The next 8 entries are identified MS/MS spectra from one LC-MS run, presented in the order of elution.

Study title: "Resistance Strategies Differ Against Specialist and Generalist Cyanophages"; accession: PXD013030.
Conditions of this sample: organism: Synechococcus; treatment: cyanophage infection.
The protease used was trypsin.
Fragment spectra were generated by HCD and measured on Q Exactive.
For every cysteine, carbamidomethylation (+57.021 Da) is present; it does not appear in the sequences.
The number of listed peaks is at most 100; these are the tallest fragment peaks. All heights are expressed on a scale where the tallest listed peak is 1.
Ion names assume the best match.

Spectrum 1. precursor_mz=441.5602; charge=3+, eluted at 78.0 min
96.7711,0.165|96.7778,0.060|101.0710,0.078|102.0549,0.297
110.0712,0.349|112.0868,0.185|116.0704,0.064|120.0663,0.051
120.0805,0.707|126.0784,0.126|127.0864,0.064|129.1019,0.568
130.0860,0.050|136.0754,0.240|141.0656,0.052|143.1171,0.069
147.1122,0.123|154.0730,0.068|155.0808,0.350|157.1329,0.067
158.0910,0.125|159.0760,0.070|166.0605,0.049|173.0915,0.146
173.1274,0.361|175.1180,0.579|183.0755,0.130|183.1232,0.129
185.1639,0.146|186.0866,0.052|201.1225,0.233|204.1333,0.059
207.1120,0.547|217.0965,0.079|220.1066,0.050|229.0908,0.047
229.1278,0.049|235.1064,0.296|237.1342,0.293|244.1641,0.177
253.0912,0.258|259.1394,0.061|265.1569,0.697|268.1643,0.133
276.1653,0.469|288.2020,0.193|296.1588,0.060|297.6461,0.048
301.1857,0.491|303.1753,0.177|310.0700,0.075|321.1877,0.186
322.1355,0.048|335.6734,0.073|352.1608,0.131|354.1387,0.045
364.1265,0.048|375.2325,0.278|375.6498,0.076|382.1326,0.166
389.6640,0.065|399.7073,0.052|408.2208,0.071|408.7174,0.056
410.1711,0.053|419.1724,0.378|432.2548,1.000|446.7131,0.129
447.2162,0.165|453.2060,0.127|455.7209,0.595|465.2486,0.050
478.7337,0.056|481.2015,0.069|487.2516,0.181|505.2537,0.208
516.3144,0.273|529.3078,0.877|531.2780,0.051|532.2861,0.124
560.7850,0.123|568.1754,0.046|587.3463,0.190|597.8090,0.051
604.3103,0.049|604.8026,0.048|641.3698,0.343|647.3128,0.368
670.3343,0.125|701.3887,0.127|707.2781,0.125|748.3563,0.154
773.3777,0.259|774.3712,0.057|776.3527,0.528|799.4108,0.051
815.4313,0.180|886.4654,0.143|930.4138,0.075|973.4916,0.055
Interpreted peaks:
102.0549,a1
110.0712,Imm-H
112.0868,Imm-R-NH3
127.0864,int PG-CO
155.0808,int PG
158.0910,y1-NH3
173.0915,a2
173.1274,int VT-CO
175.1180,y1
183.0755,b2-H2O
201.1225,int VT
237.1342,int VH
253.0912,int HD
259.1394,y2-NH3
265.1569,y5(2+)
276.1653,y2
296.1588,b3-H2O
352.1608,int VHD
364.1265,int HDE-H2O
375.2325,y3
382.1326,int HDE
432.2548,y4
446.7131,y8-H2O(2+)
455.7209,y8(2+)
481.2015,int VHDE
505.2537,y9(2+)
529.3078,y5
532.2861,b5-H2O
647.3128,b6-H2O
773.3777,y7
776.3527,b7-H2O
Peptide: EAIVHDEPGVTR (prob. 0.99)
Precursor error: -2.9 ppm
Explained intensity: 50%
Neutral mass: 1321.659 Da

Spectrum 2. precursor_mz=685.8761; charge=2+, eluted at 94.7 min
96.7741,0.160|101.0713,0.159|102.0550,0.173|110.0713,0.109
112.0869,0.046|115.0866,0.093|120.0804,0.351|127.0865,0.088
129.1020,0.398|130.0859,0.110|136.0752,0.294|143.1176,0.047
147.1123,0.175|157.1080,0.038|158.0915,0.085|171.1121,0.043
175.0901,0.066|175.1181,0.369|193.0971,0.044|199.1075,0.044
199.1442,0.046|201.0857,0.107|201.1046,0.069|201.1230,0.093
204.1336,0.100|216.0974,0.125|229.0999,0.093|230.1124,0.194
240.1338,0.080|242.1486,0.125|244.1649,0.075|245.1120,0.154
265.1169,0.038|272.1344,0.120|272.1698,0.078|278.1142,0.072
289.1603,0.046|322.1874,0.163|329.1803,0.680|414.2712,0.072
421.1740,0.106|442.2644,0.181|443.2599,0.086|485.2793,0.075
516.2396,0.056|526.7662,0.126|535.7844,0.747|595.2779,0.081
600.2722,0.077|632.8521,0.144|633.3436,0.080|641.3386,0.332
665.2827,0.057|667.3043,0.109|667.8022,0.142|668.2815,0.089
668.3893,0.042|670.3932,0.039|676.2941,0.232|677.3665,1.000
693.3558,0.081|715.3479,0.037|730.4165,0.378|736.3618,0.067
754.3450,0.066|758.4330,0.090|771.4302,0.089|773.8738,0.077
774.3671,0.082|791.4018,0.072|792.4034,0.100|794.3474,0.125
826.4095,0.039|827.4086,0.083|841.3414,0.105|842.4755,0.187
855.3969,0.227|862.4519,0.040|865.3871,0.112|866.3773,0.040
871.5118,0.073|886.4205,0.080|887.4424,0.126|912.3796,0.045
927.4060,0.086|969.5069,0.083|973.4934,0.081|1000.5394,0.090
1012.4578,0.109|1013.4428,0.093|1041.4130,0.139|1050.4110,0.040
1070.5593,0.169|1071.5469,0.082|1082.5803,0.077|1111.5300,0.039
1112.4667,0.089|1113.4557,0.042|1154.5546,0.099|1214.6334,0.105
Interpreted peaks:
101.0713,Imm-Q
112.0869,Imm-R-NH3
157.1080,y1-H2O
158.0915,y1-NH3
175.1181,y1
272.1344,y3-NH3
289.1603,y3
329.1803,int SIQ
442.2644,int SIQL
641.3386,b5
677.3665,p-NH3(2+)
730.4165,y7
969.5069,b8
973.4934,y9
1082.5803,b9
1214.6334,y11
Peptide: RLQQDSIQLGGR (prob. 0.98)
Precursor error: -3.6 ppm
Explained intensity: 29%
Neutral mass: 1369.738 Da

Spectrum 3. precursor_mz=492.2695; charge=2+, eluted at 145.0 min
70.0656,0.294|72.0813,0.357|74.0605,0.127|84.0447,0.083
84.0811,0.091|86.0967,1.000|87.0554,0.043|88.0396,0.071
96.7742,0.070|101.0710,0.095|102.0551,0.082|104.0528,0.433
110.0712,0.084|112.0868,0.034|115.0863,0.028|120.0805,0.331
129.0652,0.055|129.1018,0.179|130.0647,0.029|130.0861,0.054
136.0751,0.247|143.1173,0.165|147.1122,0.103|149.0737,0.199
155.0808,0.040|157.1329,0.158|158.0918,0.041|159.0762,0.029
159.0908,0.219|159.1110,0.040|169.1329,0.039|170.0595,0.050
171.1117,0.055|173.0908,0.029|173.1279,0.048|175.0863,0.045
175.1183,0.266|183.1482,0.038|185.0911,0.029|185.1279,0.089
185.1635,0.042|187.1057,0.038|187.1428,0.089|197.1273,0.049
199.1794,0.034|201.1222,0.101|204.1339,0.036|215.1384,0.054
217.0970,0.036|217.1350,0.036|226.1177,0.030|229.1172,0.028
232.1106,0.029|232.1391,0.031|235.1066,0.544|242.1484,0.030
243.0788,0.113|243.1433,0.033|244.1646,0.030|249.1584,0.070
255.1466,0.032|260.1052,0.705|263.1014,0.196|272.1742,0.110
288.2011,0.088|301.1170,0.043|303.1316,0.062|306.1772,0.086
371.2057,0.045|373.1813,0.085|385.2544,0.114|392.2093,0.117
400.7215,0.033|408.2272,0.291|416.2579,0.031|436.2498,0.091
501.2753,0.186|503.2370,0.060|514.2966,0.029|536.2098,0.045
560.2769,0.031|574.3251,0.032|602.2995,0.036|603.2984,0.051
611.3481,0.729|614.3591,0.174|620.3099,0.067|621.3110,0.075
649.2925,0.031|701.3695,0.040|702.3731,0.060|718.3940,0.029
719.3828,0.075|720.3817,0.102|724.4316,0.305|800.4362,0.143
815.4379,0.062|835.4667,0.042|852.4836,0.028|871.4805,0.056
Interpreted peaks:
70.0656,Imm-P
84.0447,Imm-E-H2O
86.0967,Imm-L/I
101.0710,Imm-Q
102.0551,Imm-E
104.0528,Imm-M
112.0868,Imm-R-NH3
158.0918,y1-NH3
175.1183,y1
232.1106,a2
243.0788,b2-NH3
260.1052,b2
288.2011,y2
306.1772,y5(2+)
385.2544,y3
514.2966,y4
611.3481,y5
724.4316,y6
835.4667,y7-NH3
852.4836,y7
Peptide: MQLPEPLR (prob. 0.99)
Precursor error: -2.6 ppm
Explained intensity: 40%
Neutral mass: 982.524 Da

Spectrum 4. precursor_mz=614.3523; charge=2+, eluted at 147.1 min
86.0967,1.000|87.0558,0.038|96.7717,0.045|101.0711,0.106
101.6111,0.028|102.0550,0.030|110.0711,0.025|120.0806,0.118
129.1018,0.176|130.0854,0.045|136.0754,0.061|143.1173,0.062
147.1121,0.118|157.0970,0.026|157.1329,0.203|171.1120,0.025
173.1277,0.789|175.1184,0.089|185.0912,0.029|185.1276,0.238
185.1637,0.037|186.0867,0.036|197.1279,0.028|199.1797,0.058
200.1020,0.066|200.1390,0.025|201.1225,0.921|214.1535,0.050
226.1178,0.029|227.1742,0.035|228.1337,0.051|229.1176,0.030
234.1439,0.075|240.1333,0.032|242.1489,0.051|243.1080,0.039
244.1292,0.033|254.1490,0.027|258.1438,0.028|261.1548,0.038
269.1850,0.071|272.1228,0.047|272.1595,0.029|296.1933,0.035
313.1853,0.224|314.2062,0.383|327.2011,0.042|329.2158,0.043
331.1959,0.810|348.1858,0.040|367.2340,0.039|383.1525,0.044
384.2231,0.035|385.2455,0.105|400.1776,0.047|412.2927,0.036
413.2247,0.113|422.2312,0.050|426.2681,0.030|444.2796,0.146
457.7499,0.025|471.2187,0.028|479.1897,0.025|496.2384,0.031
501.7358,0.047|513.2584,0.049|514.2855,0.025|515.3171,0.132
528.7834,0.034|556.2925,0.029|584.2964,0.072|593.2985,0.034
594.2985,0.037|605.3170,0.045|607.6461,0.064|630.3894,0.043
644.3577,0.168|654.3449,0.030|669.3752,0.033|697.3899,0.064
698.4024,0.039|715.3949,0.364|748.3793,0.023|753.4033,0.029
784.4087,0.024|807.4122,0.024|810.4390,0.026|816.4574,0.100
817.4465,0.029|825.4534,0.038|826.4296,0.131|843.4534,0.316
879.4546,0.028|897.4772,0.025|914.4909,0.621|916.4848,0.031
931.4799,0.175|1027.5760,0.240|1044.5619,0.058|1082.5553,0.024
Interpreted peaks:
86.0967,Imm-L/I
101.0711,Imm-Q
102.0550,Imm-E
129.1018,y1-H2O
130.0854,y1-NH3
147.1121,y1
157.0970,int PS-CO
157.1329,int LA-CO
173.1277,a2
185.0912,int PS
185.1276,int LA
199.1797,int LL-CO
200.1020,int AQ
201.1225,b2
227.1742,int LL
234.1439,y2
272.1228,int AEA
296.1933,b3-H2O
313.1853,y3-H2O
314.2062,b3
331.1959,y3
367.2340,b4-H2O
384.2231,int LAQA
385.2455,b4
400.1776,int AQAE
413.2247,y8-H2O(2+)
422.2312,y8(2+)
426.2681,y4-H2O
444.2796,y4
457.7499,y9(2+)
514.2855,y10(2+)
515.3171,y5
644.3577,y6
697.3899,y7-H2O
715.3949,y7
826.4296,y8-NH3
843.4534,y8
914.4909,y9
1027.5760,y10
Peptide: SLLAQAEALPSK (prob. 0.99)
Precursor error: +2.4 ppm
Explained intensity: 76%
Neutral mass: 1226.690 Da

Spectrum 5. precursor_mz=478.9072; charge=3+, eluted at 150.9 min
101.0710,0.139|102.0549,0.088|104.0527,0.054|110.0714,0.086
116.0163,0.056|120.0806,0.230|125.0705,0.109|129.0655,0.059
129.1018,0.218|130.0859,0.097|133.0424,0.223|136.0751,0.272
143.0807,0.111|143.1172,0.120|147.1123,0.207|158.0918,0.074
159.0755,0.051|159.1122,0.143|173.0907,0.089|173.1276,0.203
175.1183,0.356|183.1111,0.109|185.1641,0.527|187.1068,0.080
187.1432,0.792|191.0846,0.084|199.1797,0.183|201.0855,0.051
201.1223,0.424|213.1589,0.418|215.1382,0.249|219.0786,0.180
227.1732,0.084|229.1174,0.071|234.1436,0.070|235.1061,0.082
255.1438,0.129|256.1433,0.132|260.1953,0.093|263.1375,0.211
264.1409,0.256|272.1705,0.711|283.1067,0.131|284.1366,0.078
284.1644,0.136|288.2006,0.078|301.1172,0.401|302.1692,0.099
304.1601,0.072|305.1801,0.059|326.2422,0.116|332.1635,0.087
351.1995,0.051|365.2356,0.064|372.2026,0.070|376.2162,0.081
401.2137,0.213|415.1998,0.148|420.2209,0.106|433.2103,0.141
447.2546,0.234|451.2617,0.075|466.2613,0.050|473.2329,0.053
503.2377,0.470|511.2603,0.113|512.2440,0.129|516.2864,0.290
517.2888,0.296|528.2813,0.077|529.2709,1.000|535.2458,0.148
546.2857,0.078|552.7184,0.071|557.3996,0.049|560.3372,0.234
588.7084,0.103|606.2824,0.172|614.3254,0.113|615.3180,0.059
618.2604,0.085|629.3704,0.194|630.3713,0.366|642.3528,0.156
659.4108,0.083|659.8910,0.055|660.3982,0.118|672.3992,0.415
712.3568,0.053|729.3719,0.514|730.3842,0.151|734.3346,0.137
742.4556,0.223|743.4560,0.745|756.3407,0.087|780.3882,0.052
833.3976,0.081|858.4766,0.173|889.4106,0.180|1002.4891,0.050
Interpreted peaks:
101.0710,Imm-Q
102.0549,Imm-E
104.0527,Imm-M
133.0424,Imm-C(cam)
158.0918,y1-NH3
175.1183,y1
187.1432,a2
215.1382,b2
255.1438,y2-NH3
272.1705,y2
302.1692,b3
332.1635,int LSM
401.2137,y3
415.1998,b4-H2O
433.2103,b4
473.2329,p-NH3(3+)
511.2603,y4-H2O
512.2440,y4-NH3
528.2813,b5-H2O
529.2709,y4
642.3528,y5
712.3568,y6-NH3
889.4106,y7
1002.4891,y8
Peptide: TLSMICSIQEPR (prob. 0.99)
Precursor error: -0.6 ppm
Explained intensity: 30%
Neutral mass: 1433.700 Da

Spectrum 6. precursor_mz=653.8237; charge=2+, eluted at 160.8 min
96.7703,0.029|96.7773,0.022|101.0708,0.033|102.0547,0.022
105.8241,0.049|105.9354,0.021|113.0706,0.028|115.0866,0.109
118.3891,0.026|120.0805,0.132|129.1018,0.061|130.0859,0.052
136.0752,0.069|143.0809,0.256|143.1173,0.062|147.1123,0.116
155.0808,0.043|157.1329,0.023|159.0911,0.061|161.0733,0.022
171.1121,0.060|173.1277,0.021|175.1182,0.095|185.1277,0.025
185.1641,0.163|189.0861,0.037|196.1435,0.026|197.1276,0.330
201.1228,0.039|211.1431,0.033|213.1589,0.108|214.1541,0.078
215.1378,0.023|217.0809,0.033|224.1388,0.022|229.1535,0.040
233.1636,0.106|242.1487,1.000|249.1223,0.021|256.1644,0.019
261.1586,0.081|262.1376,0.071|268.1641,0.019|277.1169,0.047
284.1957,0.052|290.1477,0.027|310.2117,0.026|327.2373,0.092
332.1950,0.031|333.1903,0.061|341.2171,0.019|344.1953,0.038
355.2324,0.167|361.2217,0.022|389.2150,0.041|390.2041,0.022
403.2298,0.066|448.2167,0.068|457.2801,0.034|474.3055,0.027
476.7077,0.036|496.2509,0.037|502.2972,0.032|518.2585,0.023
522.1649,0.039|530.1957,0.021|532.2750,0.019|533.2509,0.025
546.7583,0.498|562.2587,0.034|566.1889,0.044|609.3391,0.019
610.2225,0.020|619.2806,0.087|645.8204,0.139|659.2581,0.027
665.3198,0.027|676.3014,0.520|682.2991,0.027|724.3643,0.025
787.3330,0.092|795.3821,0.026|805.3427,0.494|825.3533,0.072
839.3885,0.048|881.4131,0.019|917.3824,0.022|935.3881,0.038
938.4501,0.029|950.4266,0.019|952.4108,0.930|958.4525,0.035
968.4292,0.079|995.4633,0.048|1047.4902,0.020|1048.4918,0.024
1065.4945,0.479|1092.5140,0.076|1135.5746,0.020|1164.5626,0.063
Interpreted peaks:
102.0547,Imm-E
115.0866,a2
120.0805,Imm-F
129.1018,y1-H2O
130.0859,y1-NH3
143.0809,b2
143.1173,int AV-CO
147.1123,y1
159.0911,Imm-W
171.1121,int AV
185.1641,int VL-CO
213.1589,int VL
214.1541,a3
224.1388,b3-H2O
233.1636,int LF-CO
242.1487,b3
249.1223,int FE-CO
261.1586,int LF
262.1376,y2
277.1169,int FE
284.1957,int AVL
327.2373,a4
355.2324,b4
448.2167,y3
474.3055,a5
476.7077,y8(2+)
502.2972,b5
533.2509,y9(2+)
562.2587,y4
619.2806,y5
676.3014,y6
787.3330,y7-H2O
805.3427,y7
935.3881,y8-NH3
952.4108,y8
1047.4902,y9-H2O
1048.4918,y9-H2O isotope
1065.4945,y9
1164.5626,y10
Peptide: AAVLFEGGNWDK (prob. 0.99)
Precursor error: -1.9 ppm
Explained intensity: 67%
Neutral mass: 1305.633 Da

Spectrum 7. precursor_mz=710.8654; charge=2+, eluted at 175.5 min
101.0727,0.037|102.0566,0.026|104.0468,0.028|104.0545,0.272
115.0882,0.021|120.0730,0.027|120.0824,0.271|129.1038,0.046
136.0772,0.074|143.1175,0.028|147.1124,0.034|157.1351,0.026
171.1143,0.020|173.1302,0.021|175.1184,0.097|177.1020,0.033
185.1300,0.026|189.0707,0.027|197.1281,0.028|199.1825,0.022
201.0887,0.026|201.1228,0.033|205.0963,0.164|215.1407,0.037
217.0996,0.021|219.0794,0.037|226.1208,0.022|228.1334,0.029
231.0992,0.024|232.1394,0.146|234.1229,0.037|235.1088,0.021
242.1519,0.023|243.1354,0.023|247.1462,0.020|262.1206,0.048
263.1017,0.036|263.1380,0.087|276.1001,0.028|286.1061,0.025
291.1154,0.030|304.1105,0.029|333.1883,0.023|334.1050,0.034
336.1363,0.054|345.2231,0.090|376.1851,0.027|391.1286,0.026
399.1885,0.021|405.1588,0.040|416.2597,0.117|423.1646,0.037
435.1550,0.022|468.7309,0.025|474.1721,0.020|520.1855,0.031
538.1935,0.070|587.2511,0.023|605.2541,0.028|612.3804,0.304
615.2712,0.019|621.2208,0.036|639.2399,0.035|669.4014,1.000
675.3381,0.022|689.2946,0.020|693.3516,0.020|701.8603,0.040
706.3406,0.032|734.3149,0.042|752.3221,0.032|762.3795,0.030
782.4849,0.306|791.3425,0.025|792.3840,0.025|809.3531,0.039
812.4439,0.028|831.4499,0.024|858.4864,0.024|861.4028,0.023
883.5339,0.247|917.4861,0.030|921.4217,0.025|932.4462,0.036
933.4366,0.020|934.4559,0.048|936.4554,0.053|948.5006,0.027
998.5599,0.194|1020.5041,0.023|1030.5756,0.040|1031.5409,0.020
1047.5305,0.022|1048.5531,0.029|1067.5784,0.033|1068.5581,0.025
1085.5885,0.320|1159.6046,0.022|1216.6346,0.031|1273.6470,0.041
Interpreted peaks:
104.0545,Imm-M
120.0824,Imm-F
175.1184,y1
177.1020,a2
197.1281,int PV
205.0963,b2
219.0794,int MS
232.1394,y2
276.1001,int GMS
304.1105,int SDT
334.1050,int MSD
336.1363,b3
345.2231,y3
391.1286,int GMSD
405.1588,b4-H2O
416.2597,y4
423.1646,b4
435.1550,int MSDT
520.1855,b5-H2O
538.1935,b5
612.3804,y6
639.2399,b6
669.4014,y7
701.8603,p-H2O(2+)
734.3149,b7-H2O
752.3221,b7
782.4849,y8
791.3425,b8-H2O
809.3531,b8
883.5339,y9
998.5599,y10
1067.5784,y11-H2O
1068.5581,y11-NH3
1085.5885,y11
1216.6346,y12
1273.6470,y13
Peptide: FGMSDTLGPVALGR (prob. 0.99)
Precursor error: -1.3 ppm
Explained intensity: 70%
Neutral mass: 1419.716 Da

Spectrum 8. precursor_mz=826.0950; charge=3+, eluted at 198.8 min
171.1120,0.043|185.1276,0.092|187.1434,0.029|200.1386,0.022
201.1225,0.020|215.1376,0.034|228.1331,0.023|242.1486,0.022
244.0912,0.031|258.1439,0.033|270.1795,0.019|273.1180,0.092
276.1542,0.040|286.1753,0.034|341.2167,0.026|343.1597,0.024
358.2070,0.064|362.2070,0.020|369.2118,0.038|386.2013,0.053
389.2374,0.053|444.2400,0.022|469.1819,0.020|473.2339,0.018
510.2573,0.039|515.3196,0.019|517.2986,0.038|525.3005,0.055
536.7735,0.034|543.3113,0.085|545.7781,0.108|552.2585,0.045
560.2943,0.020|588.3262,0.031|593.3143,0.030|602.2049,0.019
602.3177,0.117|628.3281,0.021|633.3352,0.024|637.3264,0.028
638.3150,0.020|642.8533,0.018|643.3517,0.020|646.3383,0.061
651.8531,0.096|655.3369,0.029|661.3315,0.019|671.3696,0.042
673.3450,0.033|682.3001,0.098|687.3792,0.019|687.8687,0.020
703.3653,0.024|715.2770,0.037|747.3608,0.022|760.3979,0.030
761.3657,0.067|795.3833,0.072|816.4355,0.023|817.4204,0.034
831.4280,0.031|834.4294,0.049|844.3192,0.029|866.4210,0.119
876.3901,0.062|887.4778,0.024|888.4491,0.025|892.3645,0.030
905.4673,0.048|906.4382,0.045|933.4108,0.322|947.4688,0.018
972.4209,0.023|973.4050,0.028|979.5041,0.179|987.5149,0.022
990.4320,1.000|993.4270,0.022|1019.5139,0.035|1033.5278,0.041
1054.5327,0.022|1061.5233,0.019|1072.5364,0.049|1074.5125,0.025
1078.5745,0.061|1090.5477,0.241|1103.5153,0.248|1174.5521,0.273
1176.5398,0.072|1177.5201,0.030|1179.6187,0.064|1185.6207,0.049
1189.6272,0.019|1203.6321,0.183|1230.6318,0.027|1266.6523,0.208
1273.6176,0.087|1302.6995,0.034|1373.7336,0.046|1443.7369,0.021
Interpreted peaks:
171.1120,int GL
185.1276,b2
187.1434,int LT-CO
200.1386,int VQ-CO
215.1376,int LT
228.1331,int VQ
242.1486,int QL
258.1439,y2-H2O
270.1795,int GLV
276.1542,y2
286.1753,b3
341.2167,int GLVA
343.1597,int LGGD
369.2118,b4-H2O
386.2013,int TGVQ
389.2374,y3
444.2400,b5
515.3196,a6
517.2986,y4
525.3005,b6-H2O
543.3113,b6
552.2585,y10(2+)
628.3281,y5-H2O
646.3383,y5
671.3696,b7
761.3657,y6
834.4294,b8
876.3901,y7
888.4491,b9-NH3
905.4673,b9
933.4108,y8
972.4209,y9-H2O
973.4050,y9-NH3
990.4320,y9
1033.5278,b10
1072.5364,b11-H2O
1090.5477,b11
1103.5153,y10
1174.5521,y11
1185.6207,b12-H2O
1203.6321,b12
1273.6176,y12
1302.6995,b13
1373.7336,b14
1443.7369,y14
Peptide: ALTTGVQYAQGLVALGGDDEQLEK (prob. 0.90)
Precursor error: +5.6 ppm
Explained intensity: 61%
Neutral mass: 2475.263 Da